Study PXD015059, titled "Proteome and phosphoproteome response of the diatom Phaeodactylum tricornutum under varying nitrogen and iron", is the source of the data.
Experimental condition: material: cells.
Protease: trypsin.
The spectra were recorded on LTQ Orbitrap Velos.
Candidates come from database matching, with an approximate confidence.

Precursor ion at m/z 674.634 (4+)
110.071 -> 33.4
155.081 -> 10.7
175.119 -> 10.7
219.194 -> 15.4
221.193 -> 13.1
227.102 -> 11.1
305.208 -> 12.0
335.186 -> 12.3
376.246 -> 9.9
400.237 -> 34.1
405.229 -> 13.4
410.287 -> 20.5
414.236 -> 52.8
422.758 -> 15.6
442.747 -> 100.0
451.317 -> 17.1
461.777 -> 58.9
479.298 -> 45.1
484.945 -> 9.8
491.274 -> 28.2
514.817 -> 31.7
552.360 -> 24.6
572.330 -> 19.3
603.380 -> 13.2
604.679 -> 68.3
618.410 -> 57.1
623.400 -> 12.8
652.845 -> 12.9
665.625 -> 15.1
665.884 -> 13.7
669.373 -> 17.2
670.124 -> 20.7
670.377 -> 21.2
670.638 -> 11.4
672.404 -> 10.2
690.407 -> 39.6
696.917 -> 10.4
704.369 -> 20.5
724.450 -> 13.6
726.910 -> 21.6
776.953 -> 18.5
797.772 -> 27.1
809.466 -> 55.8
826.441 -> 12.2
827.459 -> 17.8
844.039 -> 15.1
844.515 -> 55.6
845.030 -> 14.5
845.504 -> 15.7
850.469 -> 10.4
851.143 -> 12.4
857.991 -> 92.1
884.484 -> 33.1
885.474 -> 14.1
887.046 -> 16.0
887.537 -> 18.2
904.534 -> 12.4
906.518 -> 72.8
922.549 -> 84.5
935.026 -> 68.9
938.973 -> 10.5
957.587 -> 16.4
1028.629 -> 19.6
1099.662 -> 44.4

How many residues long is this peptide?
Its length is 20 residues.

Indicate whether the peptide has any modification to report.
Yes, the peptide bears an iTRAQ 8-plex tag on the N-terminus and an iTRAQ 8-plex tag on K17.

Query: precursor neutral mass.
Taking the proton mass 1.00728 off the m/z and then multiplying by 4 gives 2694.507 Da.

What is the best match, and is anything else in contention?
[iTRAQ8plex]-ALGGSHGPPPEWTGIDK[iTRAQ8plex]IVR [0.99]

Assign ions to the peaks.
b7²⁺ at 442.747, y12²⁺ at 857.991, y13²⁺ at 906.518, y14²⁺ at 935.026, y13³⁺ at 604.679, y11²⁺ at 809.466, b6²⁺ at 414.236, b5 at 690.407, H immonium at 110.071, b7 at 884.484, b8²⁺ at 491.274, precursor-NH3⁴⁺ at 670.377, precursor-H2O⁴⁺ at 670.124, y4²⁺ at 410.287, y12³⁺ at 572.330, b6 at 827.459, y15³⁺ at 669.373, b6-H2O²⁺ at 405.229, b4 at 603.380, b11²⁺ at 652.845, internal PE at 227.102, internal GP at 155.081, y1 at 175.119, b16²⁺ at 938.973, b5-H2O at 672.404, b1 at 376.246